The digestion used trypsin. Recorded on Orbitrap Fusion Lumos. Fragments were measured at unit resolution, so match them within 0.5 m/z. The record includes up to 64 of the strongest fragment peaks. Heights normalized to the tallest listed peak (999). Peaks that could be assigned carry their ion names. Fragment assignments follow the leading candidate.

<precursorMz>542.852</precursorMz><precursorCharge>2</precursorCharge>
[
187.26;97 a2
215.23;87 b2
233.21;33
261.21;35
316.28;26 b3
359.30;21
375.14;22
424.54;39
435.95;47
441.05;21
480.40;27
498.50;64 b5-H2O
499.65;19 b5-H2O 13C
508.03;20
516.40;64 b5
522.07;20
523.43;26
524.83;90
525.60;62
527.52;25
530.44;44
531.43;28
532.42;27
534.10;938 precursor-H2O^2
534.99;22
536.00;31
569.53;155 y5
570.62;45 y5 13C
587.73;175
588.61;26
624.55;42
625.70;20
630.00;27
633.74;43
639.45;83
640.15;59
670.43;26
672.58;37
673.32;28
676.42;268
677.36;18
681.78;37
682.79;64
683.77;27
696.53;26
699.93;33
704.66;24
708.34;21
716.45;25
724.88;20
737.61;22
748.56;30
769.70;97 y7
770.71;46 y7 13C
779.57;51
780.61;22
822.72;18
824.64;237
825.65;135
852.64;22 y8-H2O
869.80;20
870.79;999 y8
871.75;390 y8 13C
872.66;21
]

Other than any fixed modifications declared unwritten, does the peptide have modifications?
Nope.

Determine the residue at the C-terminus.
That is lysine (K).

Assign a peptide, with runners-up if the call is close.
TITSLPILVK (99%)

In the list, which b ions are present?
b2, b3 and b5.

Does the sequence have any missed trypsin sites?
No site was missed.

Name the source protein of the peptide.
(S)-2-hydroxy-acid oxidase (SELMODRAFT_266585, D8QNN2), residues 225 to 234.

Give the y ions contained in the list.
y5, y7 and y8.